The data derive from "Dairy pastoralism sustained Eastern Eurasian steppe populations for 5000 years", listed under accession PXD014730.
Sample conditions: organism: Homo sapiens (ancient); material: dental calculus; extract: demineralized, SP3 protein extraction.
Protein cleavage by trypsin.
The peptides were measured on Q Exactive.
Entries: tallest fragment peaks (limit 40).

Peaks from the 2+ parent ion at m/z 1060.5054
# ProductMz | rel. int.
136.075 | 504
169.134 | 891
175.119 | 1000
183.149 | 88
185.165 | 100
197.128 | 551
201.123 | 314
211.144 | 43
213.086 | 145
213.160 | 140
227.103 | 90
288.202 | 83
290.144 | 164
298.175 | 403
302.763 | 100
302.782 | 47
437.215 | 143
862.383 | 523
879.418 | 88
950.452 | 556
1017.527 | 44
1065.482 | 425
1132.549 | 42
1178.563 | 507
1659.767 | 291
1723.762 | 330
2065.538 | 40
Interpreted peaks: y(1) (175.119), y(2) (290.144), y(3) (437.215), y(7) (879.418), y(8) (950.452), y(9) (1065.482), y(10) (1178.563), y(14) (1723.762), y(14)++ (862.383), b(2) (201.123), b(3) (298.175), y(14)-CH4SO (1659.767), int PV-CO (169.134), int LP-CO (183.149), int PV (197.128), int LP (211.144), int PD (213.086)
Ranked matches:
#1 SLPVPDWM[Oxidation]LDAAEELFDR (firm)
Formula: C95H142N22O31S | Explained intensity: 84% | Backbone bonds with an ion: 10 of 17 | Observed mass: 2118.996 Da | Order not shown by the fragments: S1-L2, P5-M8, A12-L15